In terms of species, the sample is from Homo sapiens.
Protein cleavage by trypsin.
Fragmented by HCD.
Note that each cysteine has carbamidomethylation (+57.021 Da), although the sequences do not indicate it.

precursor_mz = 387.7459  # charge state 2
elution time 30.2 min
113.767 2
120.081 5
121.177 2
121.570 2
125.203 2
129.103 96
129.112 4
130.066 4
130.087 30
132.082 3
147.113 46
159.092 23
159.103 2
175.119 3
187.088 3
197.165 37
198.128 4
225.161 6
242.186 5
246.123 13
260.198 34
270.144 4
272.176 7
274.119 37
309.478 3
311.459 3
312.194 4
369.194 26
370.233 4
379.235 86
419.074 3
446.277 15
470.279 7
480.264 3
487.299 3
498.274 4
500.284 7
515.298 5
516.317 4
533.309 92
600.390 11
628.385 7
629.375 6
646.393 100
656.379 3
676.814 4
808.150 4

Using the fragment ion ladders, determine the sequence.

Neutral precursor mass: 773.477 Da, from m/z 387.7459 at charge 2+.

y-ion series, C-terminus onward, starting at 19.018 (water plus a proton):
y1 147.113: +128.095 = K
y2 260.198: +113.085 = L/I
y3 446.277: +186.079 = W
y4 533.309: +87.032 = S
y5 646.393: +113.084 = L/I
From the final y ion to the whole peptide (MH+): 128.09 = K

b ladder, starting at 1.007 for a proton, read from the N-terminus:
b2 242.186: +241.179 = a gap that may be K + L/I (this step gives no order)
b4 515.298: +273.112 = a gap that may be C(+57.02) + L/I, or S + W (this step gives no order)
b5 628.385: +113.087 = L/I
MH+ - H2O - last b ion: 128.09 = K

The spectrum is assigned to KISWLK, calculated mass 773.480 Da. The masses do not tell L from I, so that choice is not read from the ladders.

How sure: 98%
Peak assignments: 147.113 y1 | 260.198 y2 | 446.277 y3 | 533.309 y4 | 646.393 y5 | 242.186 b2 | 515.298 b4 | 628.385 b5 | 129.103 y1-H2O | 130.087 y1-NH3 | 225.161 b2-NH3 | 312.194 b3-NH3 | 498.274 b4-NH3 | 600.390 a5 | 379.235 p-NH3^2 | 246.123 SW-CO internal | 274.119 SW internal | 500.284 ISWL internal | 159.092 immonium W